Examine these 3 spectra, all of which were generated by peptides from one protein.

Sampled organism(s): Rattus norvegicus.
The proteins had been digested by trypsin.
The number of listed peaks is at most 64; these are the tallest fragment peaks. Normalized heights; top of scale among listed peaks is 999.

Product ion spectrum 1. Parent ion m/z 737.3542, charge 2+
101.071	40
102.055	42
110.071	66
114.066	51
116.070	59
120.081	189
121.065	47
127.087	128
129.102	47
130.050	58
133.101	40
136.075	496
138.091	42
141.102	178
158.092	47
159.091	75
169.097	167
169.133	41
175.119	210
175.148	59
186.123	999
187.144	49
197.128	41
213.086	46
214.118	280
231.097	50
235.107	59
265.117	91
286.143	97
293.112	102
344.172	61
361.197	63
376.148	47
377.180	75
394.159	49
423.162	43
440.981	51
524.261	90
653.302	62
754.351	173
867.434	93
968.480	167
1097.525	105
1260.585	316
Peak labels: 102.055 E immonium; 136.075 Y immonium; 158.092 y1-17; 159.091 W immonium; 175.119 y1; 186.123 a2; 213.086 int ET-18; 214.118 b2; 231.097 int ET; 265.117 int YE-28; 293.112 int YE; 344.172 y2-17; 361.197 y2; 376.148 int YET-18; 377.180 b3; 394.159 int YET; 524.261 y3; 653.302 y4; 754.351 y5; 867.434 y6; 968.480 y7; 1097.525 y8; 1260.585 y9
Putative peptide: NVYETLTEYWR
Match probability: 0.99

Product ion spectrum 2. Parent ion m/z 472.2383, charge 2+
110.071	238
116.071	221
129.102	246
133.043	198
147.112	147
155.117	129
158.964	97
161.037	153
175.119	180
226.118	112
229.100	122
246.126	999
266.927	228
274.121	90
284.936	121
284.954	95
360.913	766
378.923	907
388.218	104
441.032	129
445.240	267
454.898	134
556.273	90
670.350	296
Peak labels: 129.102 y1-18; 133.043 a1; 147.112 y1; 246.126 a2; 274.121 b2; 388.218 y4; 445.240 y5; 556.273 y6-17; 670.350 y7
Putative peptide: C[Carbamidomethyl]LPQGPSGK
Match probability: 0.99

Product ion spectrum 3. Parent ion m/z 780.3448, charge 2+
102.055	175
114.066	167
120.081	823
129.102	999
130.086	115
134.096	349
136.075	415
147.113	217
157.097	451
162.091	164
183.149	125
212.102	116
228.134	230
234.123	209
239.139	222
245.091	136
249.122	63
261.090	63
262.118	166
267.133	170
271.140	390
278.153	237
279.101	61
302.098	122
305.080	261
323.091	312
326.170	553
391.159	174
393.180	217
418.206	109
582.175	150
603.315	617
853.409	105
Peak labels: 102.055 E immonium; 120.081 F immonium; 129.102 a1; 130.086 y1-17; 136.075 Y immonium; 147.113 y1; 157.097 b1; 234.123 int NF-28; 262.118 int NF; 271.140 b2; 278.153 y2; 326.170 int PLD; 391.159 int NFE; 393.180 y3; 418.206 b3; 603.315 y5; 853.409 y7
Putative peptide: [Carbamyl]-INFEC[Carbamidomethyl]SYPLDMK
Match probability: 0.90

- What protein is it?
  Uromodulin (Umod, P27590).

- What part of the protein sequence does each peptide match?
  CLPQGPSGK (162-170), NVYETLTEYWR (178-188), INFECSYPLDMK (424-435).

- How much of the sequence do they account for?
  32 of 644 amino acid residues (5%).